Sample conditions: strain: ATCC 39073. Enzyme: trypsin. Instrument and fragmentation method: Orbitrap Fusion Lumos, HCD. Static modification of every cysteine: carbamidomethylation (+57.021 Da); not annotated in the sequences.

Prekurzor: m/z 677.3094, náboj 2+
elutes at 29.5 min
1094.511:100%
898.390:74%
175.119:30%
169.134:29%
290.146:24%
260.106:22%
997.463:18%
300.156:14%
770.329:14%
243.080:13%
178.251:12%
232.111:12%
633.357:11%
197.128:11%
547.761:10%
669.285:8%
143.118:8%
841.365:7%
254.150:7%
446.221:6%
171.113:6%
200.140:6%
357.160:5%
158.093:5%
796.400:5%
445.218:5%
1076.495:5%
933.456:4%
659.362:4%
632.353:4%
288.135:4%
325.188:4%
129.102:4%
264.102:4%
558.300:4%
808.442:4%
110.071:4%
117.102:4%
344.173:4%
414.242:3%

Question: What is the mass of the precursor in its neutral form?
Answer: 1352.604 Da, i.e. (m/z − 1.00728) × 2.

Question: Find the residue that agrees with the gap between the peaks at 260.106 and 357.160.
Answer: Between the peaks lies a gap of 97.054, matching proline (P), for which the residue mass is 97.053.

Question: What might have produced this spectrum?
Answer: VCPVGATYTDDR [0.99]

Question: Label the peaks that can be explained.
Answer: 158.093: y1-NH3, 169.134: int(PV-CO), 175.119: y1, 197.128: int(PV), 232.111: a2, 254.150: int(PVG), 260.106: b2, 290.146: y2, 325.188: int(PVGA), 357.160: b3, 547.761: y10++, 669.285: y5, 770.329: y6, 841.365: y7, 898.390: y8, 997.463: y9, 1076.495: y10-H2O, 1094.511: y10

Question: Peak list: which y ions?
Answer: y1, y2, y5, y6, y7, y8, y9 and y10.

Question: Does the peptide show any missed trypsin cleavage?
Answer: None.

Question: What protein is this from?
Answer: 4Fe-4S ferredoxin, iron-sulfur binding protein (Moth_1907, Q2RH82), residues 75 to 86; the same sequence is also encoded elsewhere (other genes: 1).

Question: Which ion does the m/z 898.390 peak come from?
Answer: The signal at m/z 898.390 corresponds to y8, namely the last 8 residues (GATYTDDR), charge 1+.